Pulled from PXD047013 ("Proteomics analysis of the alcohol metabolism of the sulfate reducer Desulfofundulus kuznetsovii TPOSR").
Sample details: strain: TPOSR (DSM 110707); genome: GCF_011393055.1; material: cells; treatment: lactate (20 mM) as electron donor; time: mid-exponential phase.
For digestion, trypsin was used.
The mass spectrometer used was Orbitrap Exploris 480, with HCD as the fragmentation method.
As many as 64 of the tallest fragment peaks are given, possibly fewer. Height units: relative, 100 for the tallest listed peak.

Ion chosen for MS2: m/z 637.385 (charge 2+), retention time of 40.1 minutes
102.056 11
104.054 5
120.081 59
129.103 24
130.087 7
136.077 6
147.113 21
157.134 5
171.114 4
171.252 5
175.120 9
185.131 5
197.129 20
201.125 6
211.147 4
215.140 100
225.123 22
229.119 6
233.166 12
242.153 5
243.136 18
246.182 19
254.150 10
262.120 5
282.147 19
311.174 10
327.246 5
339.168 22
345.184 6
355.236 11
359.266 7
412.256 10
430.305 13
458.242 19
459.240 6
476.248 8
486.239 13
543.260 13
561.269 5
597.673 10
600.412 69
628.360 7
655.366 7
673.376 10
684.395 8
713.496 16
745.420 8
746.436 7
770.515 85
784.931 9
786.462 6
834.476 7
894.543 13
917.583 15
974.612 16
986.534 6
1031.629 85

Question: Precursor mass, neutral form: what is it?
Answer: 1272.755 Da, obtained as 2 × (m/z − 1.00728).

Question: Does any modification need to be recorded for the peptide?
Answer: Nope.

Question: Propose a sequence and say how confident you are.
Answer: ELGGFGIGLAIVK
Posterior probability: 99%

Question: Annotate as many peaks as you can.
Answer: 102.056 [a1], 120.081 [Imm-F], 129.103 [y1-18], 130.087 [y1-17], 147.113 [y1], 171.114 [internal-LG], 215.140 [a2], 225.123 [b2-18], 242.153 [internal-GLA], 243.136 [b2], 246.182 [y2], 262.120 [internal-GGF], 282.147 [b3-18], 339.168 [b4-18], 355.236 [internal-IGLA], 359.266 [y3], 430.305 [y4], 486.239 [b5-18], 543.260 [b6-18], 561.269 [b6], 600.412 [y6], 713.496 [y7], 770.515 [y8], 917.583 [y9], 974.612 [y10], 1031.629 [y11]

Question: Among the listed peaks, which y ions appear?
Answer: y1, y2, y3, y4, y6, y7, y8, y9, y10 and y11.

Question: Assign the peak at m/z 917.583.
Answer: m/z: 917.583 | Ion: y9 | Description: the last 9 residues (FGIGLAIVK), charge 1+

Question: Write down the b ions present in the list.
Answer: b2 and b6.

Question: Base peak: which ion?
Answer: m/z 215.140, ion a2, the first 2 residues (EL), charge 1+, minus CO.